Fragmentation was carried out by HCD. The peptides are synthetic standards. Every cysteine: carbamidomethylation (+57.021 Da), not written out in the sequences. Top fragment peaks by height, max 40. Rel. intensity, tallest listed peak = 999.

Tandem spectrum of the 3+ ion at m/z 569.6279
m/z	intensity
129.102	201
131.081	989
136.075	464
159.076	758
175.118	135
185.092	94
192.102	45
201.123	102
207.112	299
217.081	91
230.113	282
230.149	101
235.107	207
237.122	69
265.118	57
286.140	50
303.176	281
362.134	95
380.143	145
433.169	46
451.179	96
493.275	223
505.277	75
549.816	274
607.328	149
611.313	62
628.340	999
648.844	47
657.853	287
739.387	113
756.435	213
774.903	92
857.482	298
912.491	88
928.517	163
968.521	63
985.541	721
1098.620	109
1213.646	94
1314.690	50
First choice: SAAYTDIGATKPVEQR, very high
Chemical formula: C73H119N21O26; Precursor mass error: -1.0 ppm; Bonds covered: 12 of 15; Stretches of unproven order: S1-A2, P12-E14
Ions assigned: 175.118 is y1; 303.176 is y2; 628.340 is y5; 756.435 is y6; 857.482 is y7; 928.517 is y8; 985.541 is y9; 493.275 is y9++; 1098.620 is y10; 549.816 is y10++; 1213.646 is y11; 607.328 is y11++; 1314.690 is y12; 657.853 is y12++; 739.387 is y13++; 774.903 is y14++; 159.076 is b2; 230.113 is b3; 611.313 is y5-NH3; 968.521 is y9-NH3; 648.844 is y12-H2O++; 131.081 is a2; 207.112 is int AY-CO; 217.081 is int TD; 230.149 is int TK; 235.107 is int AY; 237.122 is int YT-CO; 265.118 is int YT; 286.140 is int DIG; 362.134 is int YTD-H2O; 380.143 is int YTD; 451.179 is int AYTD; 136.075 is Y immonium